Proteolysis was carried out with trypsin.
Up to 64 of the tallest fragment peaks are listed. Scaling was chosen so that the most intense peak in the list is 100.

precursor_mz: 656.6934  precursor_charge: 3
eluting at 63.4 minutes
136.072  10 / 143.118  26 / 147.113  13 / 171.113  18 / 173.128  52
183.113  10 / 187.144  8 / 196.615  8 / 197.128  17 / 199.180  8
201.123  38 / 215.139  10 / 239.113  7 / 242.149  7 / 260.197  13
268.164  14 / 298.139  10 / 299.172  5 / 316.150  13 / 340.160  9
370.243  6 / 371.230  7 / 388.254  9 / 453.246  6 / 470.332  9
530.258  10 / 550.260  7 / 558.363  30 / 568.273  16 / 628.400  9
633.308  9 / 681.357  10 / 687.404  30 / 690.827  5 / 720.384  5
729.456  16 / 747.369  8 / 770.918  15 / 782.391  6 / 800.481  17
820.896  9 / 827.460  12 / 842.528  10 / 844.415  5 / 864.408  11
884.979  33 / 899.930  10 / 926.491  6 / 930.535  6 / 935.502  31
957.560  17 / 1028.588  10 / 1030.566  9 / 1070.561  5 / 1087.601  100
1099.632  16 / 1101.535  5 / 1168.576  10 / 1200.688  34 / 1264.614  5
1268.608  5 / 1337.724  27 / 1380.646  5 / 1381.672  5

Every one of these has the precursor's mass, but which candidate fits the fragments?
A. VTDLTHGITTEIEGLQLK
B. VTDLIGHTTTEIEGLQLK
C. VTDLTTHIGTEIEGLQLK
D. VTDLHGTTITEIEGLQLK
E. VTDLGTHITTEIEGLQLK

C; VTDLTTHIGTEIEGLQLK. The counts of b and y ions that match are 10 for A, 10 for B, 13 for C, 10 for D and 10 for E.

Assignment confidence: very high
Annotation:
147.113: y1 +K
260.197: y2 +L
388.254: y3 +Q
558.363: y5 +GL
687.404: y6 +E
800.481: y7 +I
1030.566: y9 +TE
1087.601: y10 +G
1200.688: y11 +I
1337.724: y12 +H
201.123: b2 +VT
316.150: b3 +D
1168.576: b11
370.243: y3-H2O
371.230: y3-NH3
1070.561: y10-NH3
926.491: y17-NH3²⁺
183.113: b2-H2O
298.139: b3-H2O
173.128: a2
143.118: internal IG-CO
171.113: internal IG
239.113: internal TH
242.149: internal LQ
299.172: internal GLQ
340.160: internal TTH
453.246: internal LTTH
Likely co-fragmented peptide: LTAADLTGTPLLK/2 at m/z 657.39, with b2 215.139, y4 470.332, y6 628.400, y8 842.528, y9 957.560, y11 1099.632